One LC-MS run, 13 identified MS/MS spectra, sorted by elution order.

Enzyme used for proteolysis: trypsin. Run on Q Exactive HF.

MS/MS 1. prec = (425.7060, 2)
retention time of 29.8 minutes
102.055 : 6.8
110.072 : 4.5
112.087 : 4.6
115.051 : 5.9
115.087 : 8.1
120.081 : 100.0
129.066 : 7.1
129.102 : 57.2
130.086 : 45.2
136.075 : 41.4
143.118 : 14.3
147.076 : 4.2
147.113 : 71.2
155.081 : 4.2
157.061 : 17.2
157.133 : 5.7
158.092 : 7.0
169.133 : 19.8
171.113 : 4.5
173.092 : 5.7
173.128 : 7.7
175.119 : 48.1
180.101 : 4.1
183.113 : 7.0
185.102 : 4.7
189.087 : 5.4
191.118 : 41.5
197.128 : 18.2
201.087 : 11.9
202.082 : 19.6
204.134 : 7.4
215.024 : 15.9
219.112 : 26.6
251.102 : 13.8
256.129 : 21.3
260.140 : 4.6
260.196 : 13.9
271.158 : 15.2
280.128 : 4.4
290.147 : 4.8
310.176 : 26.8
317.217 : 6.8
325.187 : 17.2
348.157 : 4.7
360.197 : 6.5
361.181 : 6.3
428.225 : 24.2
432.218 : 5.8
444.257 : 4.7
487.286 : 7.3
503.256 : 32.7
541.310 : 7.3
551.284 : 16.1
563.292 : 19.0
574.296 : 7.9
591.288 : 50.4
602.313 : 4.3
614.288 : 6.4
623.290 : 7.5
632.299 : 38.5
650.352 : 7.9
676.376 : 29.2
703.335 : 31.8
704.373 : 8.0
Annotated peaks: 102.06: imm E | 112.09: imm R-NH3 | 120.08: imm F | 158.09: y1-NH3 | 175.12: y1 | 191.12: a2 | 219.11: b2 | 290.15: y2 | 348.16: b3 | 361.18: y3 | 432.22: y4 | 503.26: y5 | 614.29: y6-H2O | 632.30: y6 | 703.34: y7
Likeliest peptide: FAEAAADR
Match confidence: firm
Lower-ranked matches: none
Theoretical neutral mass: 849.3981 Da
Precursor mass error: -0.7 ppm
Explained intensity: 33%
Backbone bonds with an ion: 7 of 7
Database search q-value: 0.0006

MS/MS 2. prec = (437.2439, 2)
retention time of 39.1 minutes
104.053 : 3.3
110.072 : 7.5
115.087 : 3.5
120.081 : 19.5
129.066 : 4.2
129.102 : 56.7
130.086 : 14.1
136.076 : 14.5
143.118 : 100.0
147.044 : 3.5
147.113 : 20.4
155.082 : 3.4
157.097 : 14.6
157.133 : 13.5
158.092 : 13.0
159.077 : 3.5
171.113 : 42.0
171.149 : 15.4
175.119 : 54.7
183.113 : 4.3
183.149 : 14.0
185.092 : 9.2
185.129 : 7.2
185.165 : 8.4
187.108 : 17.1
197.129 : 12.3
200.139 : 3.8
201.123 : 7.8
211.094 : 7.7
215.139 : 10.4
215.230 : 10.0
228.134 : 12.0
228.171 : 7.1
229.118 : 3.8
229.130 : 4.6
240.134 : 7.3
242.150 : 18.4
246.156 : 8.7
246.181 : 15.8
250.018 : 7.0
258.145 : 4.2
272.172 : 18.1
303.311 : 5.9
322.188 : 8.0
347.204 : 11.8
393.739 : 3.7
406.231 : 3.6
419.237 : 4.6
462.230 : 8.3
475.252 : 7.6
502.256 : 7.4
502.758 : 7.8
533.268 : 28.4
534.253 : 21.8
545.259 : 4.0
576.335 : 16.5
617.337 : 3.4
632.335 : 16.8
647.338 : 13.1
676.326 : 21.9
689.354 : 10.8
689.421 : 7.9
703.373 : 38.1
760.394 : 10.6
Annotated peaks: 143.12: a2 | 158.09: y1-NH3 | 171.11: b2 | 175.12: y1 | 229.13: y2-NH3 | 242.15: b3 | 246.16: y2 | 347.20: y3 | 462.23: y4 | 533.27: y5 | 632.34: y6 | 703.37: y7
Likeliest peptide: GIAVADTAR
Match confidence: firm
Lower-ranked matches: none
Theoretical neutral mass: 872.4716 Da
Precursor mass error: +1.9 ppm
Explained intensity: 39%
Backbone bonds with an ion: 7 of 8
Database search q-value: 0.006

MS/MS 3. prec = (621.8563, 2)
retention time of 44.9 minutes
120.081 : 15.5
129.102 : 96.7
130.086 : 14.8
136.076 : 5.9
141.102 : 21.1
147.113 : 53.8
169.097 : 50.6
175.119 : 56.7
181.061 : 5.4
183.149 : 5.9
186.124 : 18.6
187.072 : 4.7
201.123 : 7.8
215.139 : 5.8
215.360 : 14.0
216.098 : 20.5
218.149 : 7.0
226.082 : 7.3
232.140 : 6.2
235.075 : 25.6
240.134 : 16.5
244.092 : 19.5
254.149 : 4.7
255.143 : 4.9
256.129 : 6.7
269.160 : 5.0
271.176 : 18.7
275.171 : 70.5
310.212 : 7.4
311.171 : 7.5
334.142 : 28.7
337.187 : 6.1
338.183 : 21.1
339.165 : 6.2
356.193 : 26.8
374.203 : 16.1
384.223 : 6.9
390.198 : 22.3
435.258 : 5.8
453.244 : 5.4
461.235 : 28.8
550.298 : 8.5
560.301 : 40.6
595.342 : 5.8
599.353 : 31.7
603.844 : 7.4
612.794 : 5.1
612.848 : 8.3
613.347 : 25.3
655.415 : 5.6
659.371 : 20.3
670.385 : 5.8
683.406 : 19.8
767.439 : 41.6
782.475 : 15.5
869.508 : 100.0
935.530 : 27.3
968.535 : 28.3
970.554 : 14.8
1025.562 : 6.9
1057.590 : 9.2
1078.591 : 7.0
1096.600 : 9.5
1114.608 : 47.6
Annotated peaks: 129.10: y1-H2O | 130.09: y1-NH3 | 147.11: y1 | 169.10: b2-NH3 | 186.12: b2 | 187.07: AD internal | 201.12: y2-NH3 | 218.15: y2 | 244.09: ADG internal | 255.14: b3-H2O | 256.13: b3-NH3 | 275.17: y3 | 310.21: PLV internal | 356.19: b4-H2O | 374.20: b4 | 390.20: y4 | 435.26: y9++ | 453.24: b5-H2O | 461.24: y5 | 560.30: y6 | 595.34: PLVVAD internal | 612.85: parent-H2O++ | 613.35: parent-NH3++ | 655.42: a7 | 659.37: y7 | 683.41: b7 | 782.48: b8 | 869.51: y9 | 968.54: b10 | 970.55: y10 | 1025.56: b11 | 1057.59: y11 | 1078.59: b12-H2O | 1096.60: b12 | 1114.61: y12
Likeliest peptide: KGSTPLVVADGAK
Match confidence: firm
Lower-ranked matches: none
Theoretical neutral mass: 1241.6980 Da
Precursor mass error: +0.1 ppm
Explained intensity: 65%
Backbone bonds with an ion: 11 of 12
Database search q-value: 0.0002

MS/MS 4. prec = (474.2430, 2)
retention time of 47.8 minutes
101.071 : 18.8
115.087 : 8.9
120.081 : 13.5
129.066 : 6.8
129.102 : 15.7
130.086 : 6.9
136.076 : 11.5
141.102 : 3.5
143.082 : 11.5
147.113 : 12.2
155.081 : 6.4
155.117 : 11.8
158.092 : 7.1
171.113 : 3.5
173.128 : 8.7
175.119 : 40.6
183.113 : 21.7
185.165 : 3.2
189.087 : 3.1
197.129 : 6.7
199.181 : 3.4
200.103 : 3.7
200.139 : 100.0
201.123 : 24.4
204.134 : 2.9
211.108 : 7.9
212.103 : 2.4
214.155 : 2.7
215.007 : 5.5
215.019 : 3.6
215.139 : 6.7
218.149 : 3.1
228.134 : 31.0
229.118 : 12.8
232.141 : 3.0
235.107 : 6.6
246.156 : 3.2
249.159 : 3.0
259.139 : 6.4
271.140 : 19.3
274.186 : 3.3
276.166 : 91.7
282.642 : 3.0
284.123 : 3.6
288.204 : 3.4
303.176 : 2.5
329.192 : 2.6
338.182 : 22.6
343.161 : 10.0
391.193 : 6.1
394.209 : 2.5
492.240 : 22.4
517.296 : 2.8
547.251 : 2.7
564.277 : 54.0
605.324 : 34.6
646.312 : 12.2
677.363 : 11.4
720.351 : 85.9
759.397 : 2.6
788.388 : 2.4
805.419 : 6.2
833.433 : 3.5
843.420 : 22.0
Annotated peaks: 158.09: y1-NH3 | 175.12: y1 | 197.13: IT-H2O internal | 200.14: a2 | 201.12: LD-CO internal | 211.11: b2-NH3 | 215.14: IT internal | 228.13: b2 | 229.12: LD internal | 259.14: y2-NH3 | 276.17: y2 | 343.16: b3 | 391.19: y3 | 492.24: y4 | 605.32: y5 | 720.35: y6 | 833.43: y7
Likeliest peptide: NLDITDTR
Match confidence: firm
Lower-ranked matches: none
Theoretical neutral mass: 946.4720 Da
Precursor mass error: -0.6 ppm
Explained intensity: 56%
Backbone bonds with an ion: 7 of 7
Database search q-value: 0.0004

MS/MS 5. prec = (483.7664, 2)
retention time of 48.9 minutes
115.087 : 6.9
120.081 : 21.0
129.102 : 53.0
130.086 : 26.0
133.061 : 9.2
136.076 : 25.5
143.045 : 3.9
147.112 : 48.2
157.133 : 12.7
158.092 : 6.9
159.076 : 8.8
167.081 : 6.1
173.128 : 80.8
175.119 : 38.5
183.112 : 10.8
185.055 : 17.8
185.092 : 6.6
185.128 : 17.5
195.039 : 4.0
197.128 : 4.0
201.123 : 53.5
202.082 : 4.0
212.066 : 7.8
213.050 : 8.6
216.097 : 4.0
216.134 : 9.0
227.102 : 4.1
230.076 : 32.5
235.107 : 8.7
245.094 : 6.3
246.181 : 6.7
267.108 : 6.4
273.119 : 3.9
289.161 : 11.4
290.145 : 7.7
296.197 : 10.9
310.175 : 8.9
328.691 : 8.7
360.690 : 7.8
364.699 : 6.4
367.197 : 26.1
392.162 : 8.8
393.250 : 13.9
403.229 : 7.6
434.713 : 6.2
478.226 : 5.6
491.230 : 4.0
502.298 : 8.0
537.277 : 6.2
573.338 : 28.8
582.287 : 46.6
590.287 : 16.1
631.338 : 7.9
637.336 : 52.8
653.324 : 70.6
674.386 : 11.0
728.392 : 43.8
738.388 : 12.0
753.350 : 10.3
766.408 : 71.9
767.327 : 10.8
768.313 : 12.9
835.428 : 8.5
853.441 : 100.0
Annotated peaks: 129.10: y1-H2O | 130.09: y1-NH3 | 136.08: imm Y | 147.11: y1 | 157.13: LA-CO internal | 159.08: AS internal | 173.13: a2 | 183.11: b2-H2O | 185.13: LA internal | 201.12: b2 | 216.10: SQ internal | 273.12: SQG internal | 296.20: b3-H2O | 310.18: y2 | 367.20: y3 | 478.23: y4-NH3 | 582.29: y5 | 653.32: y6 | 766.41: y7 | 835.43: y8-H2O | 853.44: y8
Likeliest peptide: ISLASQGYK
Match confidence: firm
Lower-ranked matches: none
Theoretical neutral mass: 965.5182 Da
Precursor mass error: +0.1 ppm
Explained intensity: 57%
Backbone bonds with an ion: 7 of 8
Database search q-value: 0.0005

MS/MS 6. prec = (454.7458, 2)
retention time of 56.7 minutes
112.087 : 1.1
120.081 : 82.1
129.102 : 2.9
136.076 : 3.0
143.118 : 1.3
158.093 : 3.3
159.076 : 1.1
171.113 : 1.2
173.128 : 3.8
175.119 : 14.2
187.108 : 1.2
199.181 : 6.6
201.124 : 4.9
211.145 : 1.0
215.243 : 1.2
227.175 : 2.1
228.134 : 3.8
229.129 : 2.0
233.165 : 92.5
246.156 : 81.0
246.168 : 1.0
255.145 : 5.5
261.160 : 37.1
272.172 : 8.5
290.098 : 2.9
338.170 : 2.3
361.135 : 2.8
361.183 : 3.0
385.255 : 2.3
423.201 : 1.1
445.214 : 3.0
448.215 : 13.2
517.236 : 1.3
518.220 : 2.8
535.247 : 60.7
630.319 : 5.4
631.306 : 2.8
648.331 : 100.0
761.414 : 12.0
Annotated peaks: 112.09: imm R-NH3 | 120.08: imm F | 158.09: y1-NH3 | 173.13: IS-CO internal | 175.12: y1 | 199.18: LI-CO internal | 201.12: IS internal | 227.18: LI internal | 229.13: y2-NH3 | 233.17: a2 | 246.16: y2 | 261.16: b2 | 290.10: SSD internal | 361.14: SSDA internal | 361.18: y3 | 448.22: y4 | 517.24: y5-H2O | 518.22: y5-NH3 | 535.25: y5 | 630.32: y6-H2O | 631.31: y6-NH3 | 648.33: y6 | 761.41: y7
Likeliest peptide: FLISSDAR
Match confidence: firm
Lower-ranked matches: none
Theoretical neutral mass: 907.4763 Da
Precursor mass error: +0.8 ppm
Explained intensity: 93%
Backbone bonds with an ion: 7 of 7
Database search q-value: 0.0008
From protein: Inactive pancreatic lipase-related protein 1 (Pnliprp1, A0A2B4SNE4)
Position in protein: 190-197
Protein's organism: Stylophora pistillata

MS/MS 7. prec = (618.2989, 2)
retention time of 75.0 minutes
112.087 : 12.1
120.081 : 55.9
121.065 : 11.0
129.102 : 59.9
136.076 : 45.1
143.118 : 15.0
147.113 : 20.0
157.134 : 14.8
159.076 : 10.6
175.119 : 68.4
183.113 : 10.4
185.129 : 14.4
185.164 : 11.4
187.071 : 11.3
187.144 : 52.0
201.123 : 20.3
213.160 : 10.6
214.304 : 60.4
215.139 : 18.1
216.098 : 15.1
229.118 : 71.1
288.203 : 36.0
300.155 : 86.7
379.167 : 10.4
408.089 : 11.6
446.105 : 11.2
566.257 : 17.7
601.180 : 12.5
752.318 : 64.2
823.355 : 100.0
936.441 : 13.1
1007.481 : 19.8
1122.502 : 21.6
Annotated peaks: 112.09: imm R-NH3 | 120.08: imm F | 157.13: AL-CO internal | 159.08: DA-CO internal | 175.12: y1 | 185.13: AL internal | 187.07: DA internal | 201.12: a2 | 229.12: b2 | 300.16: b3 | 566.26: y4 | 752.32: y6 | 823.36: y7 | 936.44: y8 | 1007.48: y9 | 1122.50: y10
Likeliest peptide: IDALAGEFEDR
Match confidence: firm
Lower-ranked matches: none
Theoretical neutral mass: 1234.5830 Da
Precursor mass error: +0.2 ppm
Explained intensity: 59%
Backbone bonds with an ion: 7 of 10
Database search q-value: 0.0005

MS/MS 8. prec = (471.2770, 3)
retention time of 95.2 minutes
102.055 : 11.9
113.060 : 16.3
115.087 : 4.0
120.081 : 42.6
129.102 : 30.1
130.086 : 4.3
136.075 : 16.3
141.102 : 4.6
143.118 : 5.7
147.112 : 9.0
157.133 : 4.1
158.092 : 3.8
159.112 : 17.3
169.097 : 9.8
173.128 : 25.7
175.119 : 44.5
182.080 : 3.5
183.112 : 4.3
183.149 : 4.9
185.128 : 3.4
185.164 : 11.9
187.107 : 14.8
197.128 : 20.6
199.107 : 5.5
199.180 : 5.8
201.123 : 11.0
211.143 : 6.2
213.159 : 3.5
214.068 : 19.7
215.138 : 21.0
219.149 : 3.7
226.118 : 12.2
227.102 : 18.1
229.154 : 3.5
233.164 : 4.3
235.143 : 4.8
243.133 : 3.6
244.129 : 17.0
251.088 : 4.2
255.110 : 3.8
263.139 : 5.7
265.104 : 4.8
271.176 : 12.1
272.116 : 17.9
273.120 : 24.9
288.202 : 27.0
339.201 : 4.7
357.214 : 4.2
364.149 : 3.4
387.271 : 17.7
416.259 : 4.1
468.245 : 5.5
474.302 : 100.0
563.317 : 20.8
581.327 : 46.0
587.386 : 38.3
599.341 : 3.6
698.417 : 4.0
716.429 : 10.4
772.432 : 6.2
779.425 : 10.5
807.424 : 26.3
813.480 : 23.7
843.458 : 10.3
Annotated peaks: 102.06: a1 | 158.09: y1-NH3 | 159.11: SV-CO internal | 169.10: SV-H2O internal | 173.13: IS-CO internal | 175.12: y1 | 183.11: IS-H2O internal | 183.15: LP-CO internal | 185.16: VL-CO internal | 187.11: SV internal | 199.11: PE-CO internal | 201.12: IS internal | 211.14: LP internal | 213.16: VL internal | 215.14: a2 | 227.10: PE internal | 243.13: b2 | 244.13: DK internal | 271.18: y2-NH3 | 288.20: y2 | 357.21: LDK internal | 387.27: y3 | 468.25: b4-H2O | 474.30: y4 | 581.33: b5-H2O | 587.39: y5 | 599.34: b5 | 698.42: y6-H2O | 716.43: y6 | 807.42: b7-H2O | 813.48: y7
Likeliest peptide: ELDKLPEISVLR
Match confidence: firm
Lower-ranked matches: none
Theoretical neutral mass: 1410.8082 Da
Precursor mass error: +0.7 ppm
Explained intensity: 62%
Backbone bonds with an ion: 8 of 11
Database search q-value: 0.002

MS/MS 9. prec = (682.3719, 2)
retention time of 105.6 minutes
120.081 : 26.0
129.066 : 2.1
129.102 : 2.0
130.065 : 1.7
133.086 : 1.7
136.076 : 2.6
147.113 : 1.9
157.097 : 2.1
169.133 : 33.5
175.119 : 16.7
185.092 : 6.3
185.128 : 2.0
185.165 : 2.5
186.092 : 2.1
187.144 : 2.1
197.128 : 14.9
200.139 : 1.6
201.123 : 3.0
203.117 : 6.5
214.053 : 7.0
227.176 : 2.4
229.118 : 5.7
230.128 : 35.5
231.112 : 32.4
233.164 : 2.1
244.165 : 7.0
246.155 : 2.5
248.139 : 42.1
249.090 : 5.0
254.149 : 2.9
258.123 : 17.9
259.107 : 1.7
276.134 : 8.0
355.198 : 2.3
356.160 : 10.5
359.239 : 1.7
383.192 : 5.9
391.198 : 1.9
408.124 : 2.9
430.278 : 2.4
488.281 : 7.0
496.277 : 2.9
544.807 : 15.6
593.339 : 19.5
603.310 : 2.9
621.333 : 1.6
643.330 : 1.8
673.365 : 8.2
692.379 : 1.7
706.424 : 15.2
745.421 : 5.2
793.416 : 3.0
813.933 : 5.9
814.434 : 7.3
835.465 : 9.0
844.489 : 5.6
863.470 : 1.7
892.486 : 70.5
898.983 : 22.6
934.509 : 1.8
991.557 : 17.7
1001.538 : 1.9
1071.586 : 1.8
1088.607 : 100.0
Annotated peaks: 120.08: imm F | 129.10: VG-CO internal | 136.08: imm Y | 157.10: VG internal | 169.13: PV-CO internal | 175.12: y1 | 185.13: AL internal | 197.13: PV internal | 246.16: y2 | 248.14: a2 | 254.15: PVG internal | 258.12: b2-H2O | 259.11: b2-NH3 | 276.13: b2 | 356.16: b3-NH3 | 359.24: y3 | 383.19: PVGE internal | 430.28: y4 | 496.28: y9++ | 544.81: y10++ | 593.34: y5 | 673.37: parent-H2O++ | 706.42: y6 | 835.47: y7 | 892.49: y8 | 991.56: y9 | 1071.59: y10-NH3 | 1088.61: y10
Likeliest peptide: QFPVGEIYALAR
Match confidence: firm
Lower-ranked matches: none
Theoretical neutral mass: 1362.7296 Da
Precursor mass error: -0.2 ppm
Explained intensity: 69%
Backbone bonds with an ion: 10 of 11
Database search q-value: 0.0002

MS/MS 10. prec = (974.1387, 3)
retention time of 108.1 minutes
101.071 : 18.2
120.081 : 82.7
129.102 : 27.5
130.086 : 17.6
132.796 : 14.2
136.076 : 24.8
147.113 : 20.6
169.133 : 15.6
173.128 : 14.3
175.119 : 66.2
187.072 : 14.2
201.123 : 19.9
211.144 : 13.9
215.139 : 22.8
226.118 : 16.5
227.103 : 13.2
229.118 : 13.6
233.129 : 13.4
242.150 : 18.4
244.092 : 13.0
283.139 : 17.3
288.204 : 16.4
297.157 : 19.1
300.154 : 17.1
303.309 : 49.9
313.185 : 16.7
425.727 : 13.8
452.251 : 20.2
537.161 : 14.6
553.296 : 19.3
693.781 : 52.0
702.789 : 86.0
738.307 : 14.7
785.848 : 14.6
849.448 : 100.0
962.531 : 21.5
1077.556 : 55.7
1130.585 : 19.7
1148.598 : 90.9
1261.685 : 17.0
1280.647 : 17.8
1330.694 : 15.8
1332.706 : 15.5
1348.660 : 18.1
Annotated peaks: 101.07: a1 | 120.08: imm F | 129.10: y1-H2O | 130.09: y1-NH3 | 147.11: y1 | 187.07: DA internal | 201.12: ID-CO internal | 211.14: LP internal | 226.12: PQ internal | 229.12: ID internal | 297.16: PQA internal | 300.15: AID internal | 313.19: b3 | 452.25: y4 | 553.30: y5 | 849.45: y8 | 962.53: y9 | 1077.56: y10 | 1130.59: y11-H2O | 1148.60: y11 | 1261.69: y12 | 1332.71: y13
Likeliest peptide: QAIDDDANQTGQM[Oxidation]LAALADLPQATFASK
Match confidence: good
Lower-ranked matches: none
Theoretical neutral mass: 2919.3920 Da
Precursor mass error: +0.8 ppm
Explained intensity: 55%
Backbone bonds with an ion: 10 of 27
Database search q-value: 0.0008

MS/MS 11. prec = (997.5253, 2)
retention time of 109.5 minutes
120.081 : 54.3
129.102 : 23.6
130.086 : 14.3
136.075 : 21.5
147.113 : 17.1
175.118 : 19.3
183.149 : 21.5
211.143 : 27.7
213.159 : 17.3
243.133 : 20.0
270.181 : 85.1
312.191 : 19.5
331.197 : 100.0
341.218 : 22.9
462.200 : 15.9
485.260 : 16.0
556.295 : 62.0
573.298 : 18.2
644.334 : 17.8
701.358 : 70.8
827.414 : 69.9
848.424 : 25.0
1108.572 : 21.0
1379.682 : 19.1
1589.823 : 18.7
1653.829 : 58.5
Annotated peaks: 120.08: imm F | 129.10: y1-H2O | 130.09: y1-NH3 | 136.08: imm Y | 147.11: y1 | 183.15: PL-CO internal | 211.14: PL internal | 270.18: b3 | 312.19: PLT internal | 331.20: y3 | 341.22: b4 | 573.30: y5 | 644.33: y6 | 701.36: y7 | 827.41: y15++ | 848.42: y8 | 1653.83: y15
Likeliest peptide: LGVAPLTSMYLFGANQPSK
Match confidence: good
Lower-ranked matches: none
Theoretical neutral mass: 1993.0343 Da
Precursor mass error: +0.9 ppm
Explained intensity: 76%
Backbone bonds with an ion: 8 of 18
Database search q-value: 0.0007

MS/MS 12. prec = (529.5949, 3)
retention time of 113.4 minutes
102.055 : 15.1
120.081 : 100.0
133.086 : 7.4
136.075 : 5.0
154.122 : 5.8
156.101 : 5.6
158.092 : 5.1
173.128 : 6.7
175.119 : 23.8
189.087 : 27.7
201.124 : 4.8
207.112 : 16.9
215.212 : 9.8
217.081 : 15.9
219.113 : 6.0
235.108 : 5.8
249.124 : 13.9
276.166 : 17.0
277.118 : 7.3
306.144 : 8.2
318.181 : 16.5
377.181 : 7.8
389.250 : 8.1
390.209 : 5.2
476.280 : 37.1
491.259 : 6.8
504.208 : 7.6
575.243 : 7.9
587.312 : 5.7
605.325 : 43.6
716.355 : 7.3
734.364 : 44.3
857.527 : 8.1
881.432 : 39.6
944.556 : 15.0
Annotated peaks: 102.06: imm E | 120.08: imm F | 158.09: y1-NH3 | 173.13: SL-CO internal | 175.12: y1 | 189.09: a2 | 201.12: SL internal | 207.11: SF-CO internal | 217.08: b2 | 219.11: FA internal | 235.11: SF internal | 249.12: FE-CO internal | 276.17: y2 | 277.12: FE internal | 306.14: SFA internal | 377.18: SFAA internal | 389.25: y3 | 476.28: y4 | 504.21: b5-H2O | 575.24: b6-H2O | 587.31: y5-H2O | 605.33: y5 | 716.36: y6-H2O | 734.36: y6 | 881.43: y7
Likeliest peptide: SESFAALFEESLTR
Match confidence: firm
Lower-ranked matches: none
Theoretical neutral mass: 1585.7624 Da
Precursor mass error: +0.3 ppm
Explained intensity: 85%
Backbone bonds with an ion: 8 of 13
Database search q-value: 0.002

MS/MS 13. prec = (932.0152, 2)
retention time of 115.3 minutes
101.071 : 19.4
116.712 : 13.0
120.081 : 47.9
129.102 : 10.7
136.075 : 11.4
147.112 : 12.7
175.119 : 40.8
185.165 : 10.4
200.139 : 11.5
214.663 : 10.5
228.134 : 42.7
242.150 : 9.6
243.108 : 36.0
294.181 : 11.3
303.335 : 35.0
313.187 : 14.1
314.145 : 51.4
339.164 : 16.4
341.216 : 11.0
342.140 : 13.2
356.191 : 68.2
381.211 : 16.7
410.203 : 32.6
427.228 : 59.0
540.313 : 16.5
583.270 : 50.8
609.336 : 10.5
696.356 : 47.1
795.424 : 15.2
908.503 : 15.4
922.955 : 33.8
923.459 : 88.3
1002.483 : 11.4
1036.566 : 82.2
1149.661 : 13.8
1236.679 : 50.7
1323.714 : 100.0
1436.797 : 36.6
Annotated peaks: 101.07: imm Q | 129.10: y1-H2O | 136.08: imm Y | 147.11: y1 | 200.14: a2 | 228.13: b2 | 242.15: IGA internal | 243.11: NQ internal | 313.19: QAL internal | 314.15: NQA internal | 339.16: b3-NH3 | 341.22: GALV internal | 356.19: b3 | 381.21: y3 | 410.20: b4-NH3 | 427.23: b4 | 540.31: b5 | 583.27: y5 | 609.34: b6-H2O | 696.36: y6 | 795.42: y7 | 908.50: y8 | 1036.57: y10 | 1236.68: y12 | 1323.71: y13 | 1436.80: y14
Likeliest peptide: INQALSSIGALVLSDYAK
Match confidence: firm
Lower-ranked matches: none
Theoretical neutral mass: 1862.0149 Da
Precursor mass error: +0.5 ppm
Explained intensity: 72%
Backbone bonds with an ion: 12 of 17
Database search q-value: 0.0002